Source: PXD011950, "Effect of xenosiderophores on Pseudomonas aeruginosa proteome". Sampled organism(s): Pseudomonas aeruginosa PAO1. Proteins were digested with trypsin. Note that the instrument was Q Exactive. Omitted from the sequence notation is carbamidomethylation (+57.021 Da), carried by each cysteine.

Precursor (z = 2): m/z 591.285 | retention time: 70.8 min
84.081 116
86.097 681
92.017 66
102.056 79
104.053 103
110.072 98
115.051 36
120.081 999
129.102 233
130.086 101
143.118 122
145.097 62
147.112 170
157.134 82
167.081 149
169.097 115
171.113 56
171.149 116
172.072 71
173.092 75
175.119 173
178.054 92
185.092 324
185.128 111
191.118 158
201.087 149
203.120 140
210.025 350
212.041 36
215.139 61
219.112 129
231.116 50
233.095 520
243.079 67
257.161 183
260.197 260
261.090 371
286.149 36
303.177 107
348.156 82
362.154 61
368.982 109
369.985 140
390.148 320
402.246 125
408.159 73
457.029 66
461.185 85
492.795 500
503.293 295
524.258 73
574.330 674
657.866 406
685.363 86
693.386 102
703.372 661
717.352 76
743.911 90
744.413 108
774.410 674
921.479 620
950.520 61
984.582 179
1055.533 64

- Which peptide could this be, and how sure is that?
  EMFAEATVQR (prob. 99%)

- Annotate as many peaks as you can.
  a1 102.056 | imm. M 104.053 | imm. F 120.081 | int. AT-CO 145.097 | int. AT 173.092 | y1 175.119 | int. FA-CO 191.118 | int. AE 201.087 | int. FA 219.112 | a2 233.095 | b2-H2O 243.079 | b2 261.090 | y2-NH3 286.149 | y2 303.177 | int. FAE 348.156 | b3-H2O 390.148 | y3 402.246 | b3 408.159 | b4-H2O 461.185 | y4 503.293 | y5 574.330 | y6-H2O 685.363 | y6 703.372 | y7 774.410 | y8 921.479